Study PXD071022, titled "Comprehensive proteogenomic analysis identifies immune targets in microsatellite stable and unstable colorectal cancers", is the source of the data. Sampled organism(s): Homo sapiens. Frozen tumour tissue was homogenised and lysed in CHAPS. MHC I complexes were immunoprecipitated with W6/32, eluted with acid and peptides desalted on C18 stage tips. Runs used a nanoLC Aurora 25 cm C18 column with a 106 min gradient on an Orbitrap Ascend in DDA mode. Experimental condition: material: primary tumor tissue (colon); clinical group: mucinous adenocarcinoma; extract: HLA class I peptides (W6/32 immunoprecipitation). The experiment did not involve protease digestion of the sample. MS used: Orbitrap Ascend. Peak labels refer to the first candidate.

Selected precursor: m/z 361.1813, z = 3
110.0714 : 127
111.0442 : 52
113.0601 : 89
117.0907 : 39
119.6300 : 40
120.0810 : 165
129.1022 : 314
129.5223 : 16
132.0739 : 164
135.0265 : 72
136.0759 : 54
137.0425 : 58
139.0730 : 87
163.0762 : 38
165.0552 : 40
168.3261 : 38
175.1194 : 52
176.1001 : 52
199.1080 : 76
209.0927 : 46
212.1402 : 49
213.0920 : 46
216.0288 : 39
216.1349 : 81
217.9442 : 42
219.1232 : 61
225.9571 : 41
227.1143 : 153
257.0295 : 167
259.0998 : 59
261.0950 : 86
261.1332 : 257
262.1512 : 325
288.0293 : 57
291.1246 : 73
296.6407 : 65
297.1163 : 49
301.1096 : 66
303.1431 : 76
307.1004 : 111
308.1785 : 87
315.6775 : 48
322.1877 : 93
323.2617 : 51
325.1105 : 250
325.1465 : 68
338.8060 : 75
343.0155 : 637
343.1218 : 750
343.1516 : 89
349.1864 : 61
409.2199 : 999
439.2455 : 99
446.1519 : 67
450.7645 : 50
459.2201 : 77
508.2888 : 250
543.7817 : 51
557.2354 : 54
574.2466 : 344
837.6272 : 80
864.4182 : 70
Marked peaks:
120.0810,immonium F
199.1080,b2-17
216.1349,b2
322.1877,y2
409.2199,y3
446.1519,internal SQDD
459.2201,b4
508.2888,y4
574.2466,b5
Candidate: KSQDDVSRF
Probability correct: 0.99
Mods: none; Chemical formula: C45H72N14O17; Intensity explained: 27%; Cleavages seen: 5 of 8; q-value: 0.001; Species: Homo sapiens; Neutral mass: 1080.522 Da; Residues the ladder does not order: K1-S2, Q3-D4, R8-F9